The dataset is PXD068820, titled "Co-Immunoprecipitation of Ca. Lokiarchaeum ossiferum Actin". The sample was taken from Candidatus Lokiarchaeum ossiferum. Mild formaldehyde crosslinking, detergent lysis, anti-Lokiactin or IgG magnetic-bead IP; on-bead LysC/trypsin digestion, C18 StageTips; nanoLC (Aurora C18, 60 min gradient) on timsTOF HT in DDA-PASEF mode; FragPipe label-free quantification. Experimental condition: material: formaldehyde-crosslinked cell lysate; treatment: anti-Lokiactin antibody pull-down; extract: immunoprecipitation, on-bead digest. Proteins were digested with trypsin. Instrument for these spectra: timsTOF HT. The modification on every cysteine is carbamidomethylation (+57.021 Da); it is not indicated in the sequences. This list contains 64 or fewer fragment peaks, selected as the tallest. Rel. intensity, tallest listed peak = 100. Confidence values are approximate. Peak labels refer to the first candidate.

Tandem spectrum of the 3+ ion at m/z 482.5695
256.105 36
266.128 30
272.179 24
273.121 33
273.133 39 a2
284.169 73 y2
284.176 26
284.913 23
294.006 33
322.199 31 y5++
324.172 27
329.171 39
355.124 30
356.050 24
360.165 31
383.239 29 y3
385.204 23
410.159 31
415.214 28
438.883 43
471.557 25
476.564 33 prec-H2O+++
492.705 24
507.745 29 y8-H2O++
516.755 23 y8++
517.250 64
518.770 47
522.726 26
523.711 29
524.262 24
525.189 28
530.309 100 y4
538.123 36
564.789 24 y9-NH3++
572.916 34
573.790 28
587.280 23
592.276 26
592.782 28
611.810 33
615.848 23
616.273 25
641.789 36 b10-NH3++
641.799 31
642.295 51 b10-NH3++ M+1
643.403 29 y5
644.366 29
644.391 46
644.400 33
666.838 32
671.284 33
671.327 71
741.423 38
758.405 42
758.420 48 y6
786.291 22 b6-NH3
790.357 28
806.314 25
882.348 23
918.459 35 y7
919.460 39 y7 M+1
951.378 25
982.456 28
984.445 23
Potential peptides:
- NWLNCDLFVHK [99%]
PTMs: only the fixed ones | Formula: C66H96N18O17S | Monoisotopic mass: 1444.6922 Da | Mass error: -3.8 ppm | Share of listed intensity explained: 30% | Source protein: Response regulator (NEF87_001210, A0ABY6HN35) | Protein positions: 108-118 | Taxon: Candidatus Lokiarchaeum | Precursor neutral mass: 1444.687 Da | Order not fixed by the main ion series: N1-L3, H10-K11